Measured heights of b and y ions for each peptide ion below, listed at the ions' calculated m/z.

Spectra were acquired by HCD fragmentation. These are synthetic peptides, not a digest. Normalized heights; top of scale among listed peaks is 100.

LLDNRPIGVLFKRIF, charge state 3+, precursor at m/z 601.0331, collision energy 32
166.086 : 7.0 (y(1))
227.175 : 8.0 (b(2))
282.187 : 1.0 (y(4) 2+)
306.677 : 2.0 (b(5) 2+)
355.203 : 2.0 (b(6) 2+)
355.721 : 4.0 (y(5) 2+)
412.263 : 10.0 (y(6) 2+)
435.271 : 4.0 (y(3))
440.256 : 2.0 (b(8) 2+)
461.797 : 2.0 (y(7) 2+)
489.790 : 2.0 (b(9) 2+)
490.308 : 4.0 (y(8) 2+)
563.366 : 14.0 (y(4))
595.376 : 3.0 (y(10) 2+)
612.346 : 3.0 (b(5))
673.427 : 2.0 (y(11) 2+)
710.435 : 26.0 (y(5))
730.448 : 37.0 (y(12) 2+)
787.962 : 100.0 (y(13) 2+)
822.483 : 2.0 (b(7))
823.519 : 15.0 (y(6))
844.504 : 54.0 (y(14) 2+)
879.505 : 14.0 (b(8))
978.573 : 13.0 (b(9))
979.609 : 10.0 (y(8))
1091.657 : 3.0 (b(10))
1189.746 : 4.0 (y(10))

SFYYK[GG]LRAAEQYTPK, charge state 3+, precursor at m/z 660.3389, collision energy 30
147.113 : 4.0 (y(1))
235.108 : 21.0 (b(2))
244.166 : 28.0 (y(2))
345.213 : 4.0 (y(3))
398.171 : 5.0 (b(3))
532.280 : 4.0 (y(9) 2+)
588.822 : 11.0 (y(10) 2+)
636.335 : 2.0 (y(5))
709.891 : 22.0 (y(11) 2+)
765.378 : 1.0 (y(6))
791.423 : 58.0 (y(12) 2+)
836.415 : 1.0 (y(7))
872.954 : 100.0 (y(13) 2+)
907.452 : 3.0 (y(8))
946.489 : 4.0 (y(14) 2+)
1176.637 : 1.0 (y(10))

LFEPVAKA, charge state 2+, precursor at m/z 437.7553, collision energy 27
218.150 : 14.0 (y(2))
243.158 : 5.0 (y(5) 2+)
261.160 : 65.0 (b(2))
289.187 : 23.0 (y(3))
381.213 : 2.0 (y(7) 2+)
388.255 : 5.0 (y(4))
390.202 : 12.0 (b(3))
485.308 : 100.0 (y(5))
614.351 : 60.0 (y(6))
657.361 : 2.0 (b(6))
761.419 : 39.0 (y(7))

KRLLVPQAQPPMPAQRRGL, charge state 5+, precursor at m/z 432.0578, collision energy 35
132.102 : 4.0 (y(1))
189.123 : 2.0 (y(2))
266.496 : 1.0 (y(7) 3+)
279.189 : 2.0 (b(7) 3+)
305.724 : 9.0 (b(5) 2+)
345.224 : 2.0 (y(3))
350.714 : 2.0 (y(6) 2+)
354.250 : 14.0 (b(6) 2+)
374.878 : 6.0 (y(10) 3+)
399.241 : 33.0 (y(7) 2+)
418.279 : 30.0 (b(7) 2+)
453.798 : 18.0 (b(8) 2+)
464.761 : 8.0 (y(8) 2+)
511.371 : 5.0 (b(4))
513.287 : 72.0 (y(9) 2+)
517.827 : 7.0 (b(9) 2+)
561.814 : 100.0 (y(10) 2+)
610.440 : 30.0 (b(5))
625.843 : 1.0 (y(11) 2+)
661.362 : 2.0 (y(12) 2+)
797.474 : 4.0 (y(7))
835.551 : 2.0 (b(7))
928.515 : 2.0 (y(8))
1025.567 : 2.0 (y(9))

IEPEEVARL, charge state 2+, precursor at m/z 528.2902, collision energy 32
243.134 : 17.0 (b(2))
288.203 : 2.0 (y(2))
359.240 : 7.0 (y(3))
407.227 : 100.0 (y(7) 2+)
458.309 : 10.0 (y(4))
587.351 : 35.0 (y(5))
716.394 : 29.0 (y(6))
813.446 : 80.0 (y(7))
924.479 : 2.0 (b(8))
942.489 : 2.0 (y(8))

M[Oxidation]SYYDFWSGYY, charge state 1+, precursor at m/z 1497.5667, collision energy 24
235.075 : 2.0 (b(2))
398.138 : 5.0 (b(3))
489.198 : 3.0 (y(4))
561.201 : 5.0 (b(4))
675.277 : 26.0 (y(5))
676.228 : 20.0 (b(5))
822.346 : 20.0 (y(6))
823.297 : 46.0 (b(6))
937.373 : 8.0 (y(7))
1009.376 : 85.0 (b(7))
1096.408 : 56.0 (b(8))
1100.436 : 15.0 (y(8))
1153.430 : 31.0 (b(9))
1263.499 : 8.0 (y(9))
1316.493 : 100.0 (b(10))
1350.531 : 2.0 (y(10))

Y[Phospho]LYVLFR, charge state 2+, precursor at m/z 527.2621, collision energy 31
175.119 : 43.0 (y(1))
322.187 : 55.0 (y(2))
357.121 : 24.0 (b(2))
435.271 : 63.0 (y(3))
520.184 : 57.0 (b(3))
534.340 : 100.0 (y(4))
619.253 : 13.0 (b(4))
697.403 : 13.0 (y(5))
732.337 : 4.0 (b(5))
810.487 : 4.0 (y(6))

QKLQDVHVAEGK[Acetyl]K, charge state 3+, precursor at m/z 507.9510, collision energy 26
147.113 : 8.0 (y(1))
337.198 : 4.0 (y(6) 2+)
370.245 : 4.0 (b(3))
374.240 : 8.0 (y(3))
405.727 : 26.0 (y(7) 2+)
425.233 : 7.0 (b(7) 2+)
455.261 : 100.0 (y(8) 2+)
474.767 : 2.0 (b(8) 2+)
503.282 : 12.0 (y(4))
512.775 : 18.0 (y(9) 2+)
574.320 : 55.0 (y(5))
576.804 : 22.0 (y(10) 2+)
613.330 : 13.0 (b(5))
633.346 : 77.0 (y(11) 2+)
673.388 : 44.0 (y(6))
688.370 : 3.0 (b(12) 2+)
697.394 : 7.0 (y(12) 2+)
810.447 : 6.0 (y(7))
1024.542 : 2.0 (y(9))
1205.627 : 2.0 (b(11))

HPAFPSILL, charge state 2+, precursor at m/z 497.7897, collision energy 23
132.102 : 13.0 (y(1))
235.119 : 3.0 (b(2))
245.186 : 28.0 (y(2))
319.158 : 1.0 (b(6) 2+)
375.700 : 5.0 (b(7) 2+)
432.242 : 9.0 (b(8) 2+)
453.224 : 3.0 (b(4))
637.309 : 12.0 (b(6))
750.393 : 100.0 (b(7))
863.477 : 24.0 (b(8))

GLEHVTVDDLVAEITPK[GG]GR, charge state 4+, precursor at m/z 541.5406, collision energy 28
171.113 : 12.0 (b(2))
175.119 : 3.0 (y(1))
232.140 : 3.0 (y(2))
286.169 : 37.0 (y(4) 2+)
300.155 : 12.0 (b(3))
319.169 : 4.0 (b(6) 2+)
336.693 : 13.0 (y(5) 2+)
362.208 : 2.0 (y(9) 3+)
368.703 : 3.0 (b(7) 2+)
393.235 : 7.0 (y(6) 2+)
426.217 : 5.0 (b(8) 2+)
437.214 : 4.0 (b(4))
457.756 : 7.0 (y(7) 2+)
474.278 : 3.0 (y(3))
483.730 : 9.0 (b(9) 2+)
493.275 : 21.0 (y(8) 2+)
536.283 : 10.0 (b(5))
540.272 : 8.0 (b(10) 2+)
542.809 : 20.0 (y(9) 2+)
571.331 : 100.0 (y(4))
589.806 : 5.0 (b(11) 2+)
599.351 : 4.0 (y(10) 2+)
625.325 : 7.0 (b(12) 2+)
637.330 : 23.0 (b(6))
656.865 : 4.0 (y(11) 2+)
672.379 : 53.0 (y(5))
689.846 : 5.0 (b(13) 2+)
714.378 : 3.0 (y(12) 2+)
736.399 : 12.0 (b(7))
785.463 : 27.0 (y(6))
796.912 : 3.0 (b(15) 2+)
851.426 : 8.0 (b(8))
914.505 : 14.0 (y(7))
966.453 : 46.0 (b(9))
985.543 : 23.0 (y(8))
1079.537 : 26.0 (b(10))
1178.605 : 3.0 (b(11))
1378.685 : 4.0 (b(13))

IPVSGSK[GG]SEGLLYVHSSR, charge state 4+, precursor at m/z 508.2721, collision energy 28
175.119 : 4.0 (y(1))
211.144 : 17.0 (b(2))
243.625 : 13.0 (y(4) 2+)
262.151 : 3.0 (y(2))
293.159 : 6.0 (y(5) 2+)
310.213 : 8.0 (b(3))
349.183 : 20.0 (y(3))
374.690 : 19.0 (y(6) 2+)
392.222 : 4.0 (b(7) 2+)
397.245 : 3.0 (b(4))
431.233 : 23.0 (y(7) 2+)
435.738 : 3.0 (b(8) 2+)
454.266 : 2.0 (b(5))
486.242 : 57.0 (y(4))
487.775 : 10.0 (y(8) 2+)
497.263 : 8.0 (y(12) 3+)
500.259 : 9.0 (b(9) 2+)
516.285 : 73.0 (y(9) 2+)
526.274 : 7.0 (y(13) 3+)
528.770 : 4.0 (b(10) 2+)
541.298 : 5.0 (b(6))
545.281 : 7.0 (y(14) 3+)
574.292 : 44.0 (y(15) 3+)
580.807 : 34.0 (y(10) 2+)
585.310 : 43.0 (y(5))
607.315 : 26.0 (y(16) 3+)
624.323 : 67.0 (y(11) 2+)
639.666 : 100.0 (y(17) 3+)
641.854 : 2.0 (b(12) 2+)
745.392 : 7.0 (y(12) 2+)
748.374 : 52.0 (y(6))
783.436 : 3.0 (b(7))
788.908 : 4.0 (y(13) 2+)
817.418 : 9.0 (y(14) 2+)
860.934 : 37.0 (y(15) 2+)
861.458 : 53.0 (y(7))
910.469 : 5.0 (y(16) 2+)
1031.563 : 5.0 (y(9))
1056.532 : 5.0 (b(10))

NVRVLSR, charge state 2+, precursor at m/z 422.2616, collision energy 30
175.119 : 100.0 (y(1))
214.119 : 32.8 (b(2))
262.151 : 25.4 (y(2))
315.706 : 13.4 (y(5) 2+)
365.240 : 16.4 (y(6) 2+)
370.220 : 34.3 (b(3))
375.235 : 35.8 (y(3))
469.288 : 14.9 (b(4))
474.303 : 86.6 (y(4))
582.372 : 44.8 (b(5))
630.405 : 3.0 (y(5))
669.404 : 52.2 (b(6))

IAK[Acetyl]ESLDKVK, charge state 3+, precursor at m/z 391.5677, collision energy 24
147.113 : 6.0 (y(1))
185.128 : 6.0 (b(2))
246.181 : 4.0 (y(2))
345.213 : 2.0 (y(6) 2+)
355.234 : 4.0 (b(3))
374.276 : 6.0 (y(3))
409.735 : 1.0 (y(7) 2+)
484.277 : 2.0 (b(4))
489.303 : 15.0 (y(4))
494.787 : 46.0 (y(8) 2+)
530.306 : 100.0 (y(9) 2+)
571.309 : 4.0 (b(5))
602.387 : 4.0 (y(5))
689.419 : 13.0 (y(6))
818.462 : 20.0 (y(7))

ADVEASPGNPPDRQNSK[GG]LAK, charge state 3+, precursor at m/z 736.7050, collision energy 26
187.071 : 4.0 (b(2))
218.150 : 1.0 (y(2))
286.140 : 12.0 (b(3))
415.182 : 13.0 (b(4))
486.219 : 8.0 (b(5))
573.251 : 7.0 (b(6))
684.373 : 18.0 (y(11) 2+)
727.326 : 2.0 (b(8))
741.395 : 2.0 (y(12) 2+)
769.905 : 5.0 (y(13) 2+)
818.432 : 100.0 (y(14) 2+)
841.369 : 2.0 (b(9))
861.948 : 73.0 (y(15) 2+)
897.466 : 75.0 (y(16) 2+)
961.988 : 52.0 (y(17) 2+)
1011.522 : 5.0 (y(18) 2+)
1058.607 : 1.0 (y(8))